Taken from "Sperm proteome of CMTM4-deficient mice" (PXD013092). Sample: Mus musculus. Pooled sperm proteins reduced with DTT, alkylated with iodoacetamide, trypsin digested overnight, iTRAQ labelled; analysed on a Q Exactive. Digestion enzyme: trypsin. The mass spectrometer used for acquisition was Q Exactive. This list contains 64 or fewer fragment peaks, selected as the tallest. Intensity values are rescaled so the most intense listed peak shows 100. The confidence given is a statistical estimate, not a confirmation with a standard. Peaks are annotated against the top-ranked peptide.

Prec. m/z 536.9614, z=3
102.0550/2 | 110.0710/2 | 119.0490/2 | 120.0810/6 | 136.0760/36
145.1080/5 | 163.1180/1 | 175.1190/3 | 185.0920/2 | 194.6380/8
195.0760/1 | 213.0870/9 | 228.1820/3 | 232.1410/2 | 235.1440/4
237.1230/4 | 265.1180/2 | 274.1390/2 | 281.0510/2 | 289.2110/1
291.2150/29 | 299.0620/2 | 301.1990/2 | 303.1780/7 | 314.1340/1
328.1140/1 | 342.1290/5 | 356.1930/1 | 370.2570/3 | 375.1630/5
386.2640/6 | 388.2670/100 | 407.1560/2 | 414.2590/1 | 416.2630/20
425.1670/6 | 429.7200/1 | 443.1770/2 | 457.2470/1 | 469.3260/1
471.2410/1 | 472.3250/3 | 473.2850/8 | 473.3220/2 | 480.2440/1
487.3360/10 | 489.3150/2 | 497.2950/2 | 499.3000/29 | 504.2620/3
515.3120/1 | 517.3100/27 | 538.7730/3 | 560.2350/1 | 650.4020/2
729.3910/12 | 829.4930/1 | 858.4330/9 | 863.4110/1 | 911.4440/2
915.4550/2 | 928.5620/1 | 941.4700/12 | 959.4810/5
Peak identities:
* 388.2670 = y_2
* 136.0760 = imm(Y)
* 499.3000 = b_4-H2O
* 291.2150 = y_1
* 517.3100 = b_4
* 416.2630 = b_3
* 941.4700 = b_8-H2O
* 729.3910 = b_6
* 487.3360 = y_3
* 858.4330 = b_7
* 213.0870 = int. PD
* 194.6380 = y_2^2+
* 303.1780 = b_2
* 959.4810 = b_8
* 342.1290 = int. PDE
* 145.1080 = whole tag
* 237.1230 = int. TY-CO
* 370.2570 = y_2-H2O
* 102.0550 = imm(E)
* 443.1770 = int. TPDE
* 265.1180 = int. TY
* 232.1410 = b_1
* 489.3150 = a_4
* 185.0920 = int. PD-CO
* 650.4020 = y_4
* 469.3260 = y_3-H2O
* 314.1340 = int. TPD
Match: (itraq4)-SALTPDETYVPK(itraq4)
Match confidence: 0.99
Modified residues: an iTRAQ 4-plex tag on the N-terminus and an iTRAQ 4-plex tag on K12
Calculated monoisotopic mass: 1607.8650 Da
Mass error: -1.6 ppm
Matched intensity: 80%
Bond coverage: 10 of 11
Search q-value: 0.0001
Measured neutral mass: 1607.862 Da
Specificity: one end was not made by the enzyme